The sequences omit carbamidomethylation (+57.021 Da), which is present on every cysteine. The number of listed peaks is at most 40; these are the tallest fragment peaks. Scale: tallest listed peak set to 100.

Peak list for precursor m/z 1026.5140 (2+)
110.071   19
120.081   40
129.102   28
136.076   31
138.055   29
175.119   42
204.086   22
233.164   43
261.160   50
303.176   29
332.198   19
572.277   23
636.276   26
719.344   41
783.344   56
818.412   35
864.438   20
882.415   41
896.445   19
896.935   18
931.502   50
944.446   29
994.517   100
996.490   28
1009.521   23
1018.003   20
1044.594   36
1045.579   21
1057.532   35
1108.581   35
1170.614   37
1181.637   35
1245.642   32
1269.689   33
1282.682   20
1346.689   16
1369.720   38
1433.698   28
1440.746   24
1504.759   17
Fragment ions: 175.119 (y1), 303.176 (y2), 636.276 (y5), 783.344 (y6), 882.415 (y7), 1108.581 (y9), 1245.642 (y10), 1346.689 (y11), 1504.759 (y13), 896.445 (y16++), 261.160 (b2), 332.198 (b3), 944.446 (b9), 1057.532 (b10), 1170.614 (b11), 1269.689 (b12), 572.277 (y5-CH4SO), 719.344 (y6-CH4SO), 818.412 (y7-CH4SO), 931.502 (y8-CH4SO), 1181.637 (y10-CH4SO), 1369.720 (y12-CH4SO), 864.438 (y16-CH4SO++), 233.164 (a2), 994.517 (prec-CH4SO++), 1018.003 (prec-NH3++), 110.071 (Imm-H), 120.081 (Imm-F)
Sequence: FLASEASTHLLVFGM[Oxidation]EQR
Conf.: 99%
Not ruled out: none close
Calculated monoisotopic mass: 2051.0146 Da | Mass error: -0.6 ppm | Matched intensity: 76% | Bonds covered: 12 of 17 | Species: Homo sapiens | Observed mass: 2051.013 Da | Order not fixed by the main ion series: F1-L2, S4-E5, A6-S7, G14-E16

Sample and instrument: The sample was prepared from Homo sapiens. Sample details: material: integrin adhesion complexes from keratinocytes; time: 72 h culture; extract: DTBP-crosslinked integrin adhesion complex isolation, in-gel trypsin digestion. The protease here was trypsin. Instrument | Q Exactive HF.